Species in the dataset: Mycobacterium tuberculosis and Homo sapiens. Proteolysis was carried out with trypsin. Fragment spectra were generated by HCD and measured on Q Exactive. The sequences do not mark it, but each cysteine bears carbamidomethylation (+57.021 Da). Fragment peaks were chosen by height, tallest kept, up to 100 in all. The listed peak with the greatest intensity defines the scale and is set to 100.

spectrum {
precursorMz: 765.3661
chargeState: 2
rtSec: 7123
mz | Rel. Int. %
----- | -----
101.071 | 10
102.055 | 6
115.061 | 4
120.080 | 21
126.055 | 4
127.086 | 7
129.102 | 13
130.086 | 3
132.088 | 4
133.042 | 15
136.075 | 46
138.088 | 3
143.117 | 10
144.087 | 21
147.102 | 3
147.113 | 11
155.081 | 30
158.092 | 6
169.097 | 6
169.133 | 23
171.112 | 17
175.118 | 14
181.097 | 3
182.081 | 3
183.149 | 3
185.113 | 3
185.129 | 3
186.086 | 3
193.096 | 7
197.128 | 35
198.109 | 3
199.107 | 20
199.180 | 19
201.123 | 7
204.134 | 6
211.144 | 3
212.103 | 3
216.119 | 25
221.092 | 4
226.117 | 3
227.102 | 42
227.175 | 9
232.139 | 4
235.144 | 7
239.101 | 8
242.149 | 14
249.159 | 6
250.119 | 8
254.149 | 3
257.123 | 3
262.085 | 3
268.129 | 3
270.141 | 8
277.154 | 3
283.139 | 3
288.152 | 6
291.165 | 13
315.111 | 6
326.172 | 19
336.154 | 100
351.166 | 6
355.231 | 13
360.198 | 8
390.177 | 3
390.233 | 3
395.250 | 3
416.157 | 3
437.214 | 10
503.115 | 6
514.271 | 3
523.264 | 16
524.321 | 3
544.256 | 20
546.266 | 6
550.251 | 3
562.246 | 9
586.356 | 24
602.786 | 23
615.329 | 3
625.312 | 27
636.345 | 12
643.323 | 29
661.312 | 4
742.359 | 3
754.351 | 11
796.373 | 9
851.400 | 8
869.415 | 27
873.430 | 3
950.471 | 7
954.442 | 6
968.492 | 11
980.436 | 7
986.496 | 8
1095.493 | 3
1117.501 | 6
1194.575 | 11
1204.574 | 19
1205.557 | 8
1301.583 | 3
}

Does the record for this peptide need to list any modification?
No, nothing to report.

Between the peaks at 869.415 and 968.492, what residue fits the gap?
The spacing comes out at 99.077. That corresponds to valine (V), residue mass 99.068.

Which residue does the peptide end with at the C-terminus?
Y (tyrosine).

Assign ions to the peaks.
182.08: y1, 239.10: y2, 336.15: y3, 562.25: y5, 661.31: y6, 1204.57: y11, 602.79: y11++, 197.13: b2, 326.17: b3, 869.42: b8, 968.49: b9, 1194.58: b11, 221.09: y2-H2O, 873.43: y8-NH3, 437.21: y8-NH3++, 851.40: b8-H2O, 950.47: b9-H2O, 169.13: a2, 315.11: int(PGC), 390.18: int(CTK), 416.16: int(PGCT), 544.26: int(PGCTK), 643.32: int(PGCTKV), 102.06: immonium E, 133.04: immonium C(cam), 136.08: immonium Y

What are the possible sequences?
VPEPGCTKVPEPGY
P(correct): 99%

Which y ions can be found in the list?
y1, y2, y3, y5, y6 and y11.

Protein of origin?
Small proline-rich protein 3 (SPRR3, Q9UBC9, Homo sapiens), residues 93 to 106.

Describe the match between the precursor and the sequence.
From the calculated m/z, 765.3689, an error of -3.6 ppm follows.

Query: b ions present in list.
b2, b3, b8, b9 and b11.